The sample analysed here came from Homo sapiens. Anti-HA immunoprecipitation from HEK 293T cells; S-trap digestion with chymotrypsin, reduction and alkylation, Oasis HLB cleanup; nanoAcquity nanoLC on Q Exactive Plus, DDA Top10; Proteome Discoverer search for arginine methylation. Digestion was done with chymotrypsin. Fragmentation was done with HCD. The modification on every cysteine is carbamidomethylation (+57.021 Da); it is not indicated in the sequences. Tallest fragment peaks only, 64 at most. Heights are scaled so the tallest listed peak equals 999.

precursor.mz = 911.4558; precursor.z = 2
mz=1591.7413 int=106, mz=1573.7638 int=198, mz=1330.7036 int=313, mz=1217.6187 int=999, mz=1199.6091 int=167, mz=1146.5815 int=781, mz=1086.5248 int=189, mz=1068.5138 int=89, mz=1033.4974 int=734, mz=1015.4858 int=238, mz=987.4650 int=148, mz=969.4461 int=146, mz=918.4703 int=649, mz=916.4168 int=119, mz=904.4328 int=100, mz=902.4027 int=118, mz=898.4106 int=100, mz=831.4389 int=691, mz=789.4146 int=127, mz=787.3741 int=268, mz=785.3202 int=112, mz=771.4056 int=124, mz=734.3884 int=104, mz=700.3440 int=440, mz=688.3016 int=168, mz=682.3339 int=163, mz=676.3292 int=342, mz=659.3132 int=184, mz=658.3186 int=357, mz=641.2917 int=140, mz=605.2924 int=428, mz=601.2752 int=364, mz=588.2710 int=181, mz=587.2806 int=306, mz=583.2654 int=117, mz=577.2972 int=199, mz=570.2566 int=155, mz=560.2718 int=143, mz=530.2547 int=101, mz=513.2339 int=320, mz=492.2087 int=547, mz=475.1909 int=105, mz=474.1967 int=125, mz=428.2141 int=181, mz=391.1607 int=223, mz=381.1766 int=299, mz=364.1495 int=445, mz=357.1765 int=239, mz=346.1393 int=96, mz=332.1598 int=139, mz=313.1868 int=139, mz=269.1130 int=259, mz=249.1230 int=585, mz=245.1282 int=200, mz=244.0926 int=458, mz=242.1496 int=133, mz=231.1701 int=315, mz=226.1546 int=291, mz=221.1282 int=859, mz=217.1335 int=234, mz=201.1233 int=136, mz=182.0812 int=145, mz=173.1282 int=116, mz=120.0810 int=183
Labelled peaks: y2+ +VL (231.1701) | y7+ (734.3884) | y8+ +P (831.4389) | y9+ +S (918.4703) | y10+ +D (1033.4974) | y11+ +L (1146.5815) | y12+ +A (1217.6187) | y13+ +L (1330.7036) | b2+ +TF (249.1230) | b3+ +D (364.1495) | b4+ +Q (492.2087) | b5+ +L (605.2924) | b6+ +A (676.3292) | b7+ +L (789.4146) | b8+ +D (904.4328) | b15+ (1591.7413) | y10-H2O+ (1015.4858) | b3-H2O+ (346.1393) | b4-H2O+ (474.1967) | b5-H2O+ (587.2806) | b5-NH3+ (588.2710) | b6-H2O+ (658.3186) | b7-H2O+ (771.4056) | b15-H2O++ (787.3741) | a2+ (221.1282) | a5+ (577.2972) | internal TV-CO (173.1282) | internal TV (201.1233) | internal PK (226.1546) | internal QL (242.1496) | internal DQ (244.0926) | internal QLA (313.1868) | internal DQL (357.1765) | internal FDQ (391.1607) | internal DQLA (428.2141) | internal PKGCGT (601.2752) | F immonium (120.0810)
Match: TFDQLALDSPKGCGTVL
Chance of being right: 0.99
Lower-ranked matches: none
Formula: C79H128N20O27S
Calculated monoisotopic mass: 1820.8979 Da
Precursor neutral mass: 1820.897 Da